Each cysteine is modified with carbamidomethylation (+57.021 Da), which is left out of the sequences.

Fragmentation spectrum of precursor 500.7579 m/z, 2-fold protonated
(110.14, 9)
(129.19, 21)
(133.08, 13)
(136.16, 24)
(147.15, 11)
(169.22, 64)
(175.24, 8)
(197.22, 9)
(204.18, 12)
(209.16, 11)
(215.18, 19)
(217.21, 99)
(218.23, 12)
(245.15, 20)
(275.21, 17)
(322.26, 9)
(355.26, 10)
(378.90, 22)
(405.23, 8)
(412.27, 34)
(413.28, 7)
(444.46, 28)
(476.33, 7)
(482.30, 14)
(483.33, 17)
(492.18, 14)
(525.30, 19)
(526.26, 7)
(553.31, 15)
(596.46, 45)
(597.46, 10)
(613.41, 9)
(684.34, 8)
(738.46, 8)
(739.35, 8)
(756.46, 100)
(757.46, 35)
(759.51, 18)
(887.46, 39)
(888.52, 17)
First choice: IMCAIHAGK
Conf.: very high
Alternative assignments: none close
PTMs: only the fixed ones | Calculated mass: 999.4994 Da | Precursor error: +1.9 ppm | Explained intensity: 64% | Backbone bonds with an ion: 8 of 8 | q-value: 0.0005 | Source protein: Nebulin (NEB, P20929) | Organism: Homo sapiens | Observed mass: 999.501 Da | Order taken from the database: none
Ion assignments: 110.14 is imm. H | 147.15 is y1 | 204.18 is y2 | 217.21 is a2 | 245.15 is b2 | 275.21 is y3 | 378.90 is y7 2+ | 405.23 is b3 | 412.27 is y4 | 413.28 is y4 M+1 | 444.46 is y8 2+ | 476.33 is b4 | 525.30 is y5 | 526.26 is y5 M+1 | 596.46 is y6 | 597.46 is y6 M+1 | 756.46 is y7 | 757.46 is y7 M+1 | 887.46 is y8 | 888.52 is y8 M+1

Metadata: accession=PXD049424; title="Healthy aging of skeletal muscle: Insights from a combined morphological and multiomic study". This sample is of Homo sapiens origin. Recorded for this sample: material: skeletal muscle biopsy; clinical group: healthy (no neuromuscular disorder); extract: whole tissue protein lysate, tryptic digest. Protease: trypsin. Instrument: Orbitrap Fusion Lumos; fragmentation: HCD. Fragment m/z values are accurate only to about 0.5.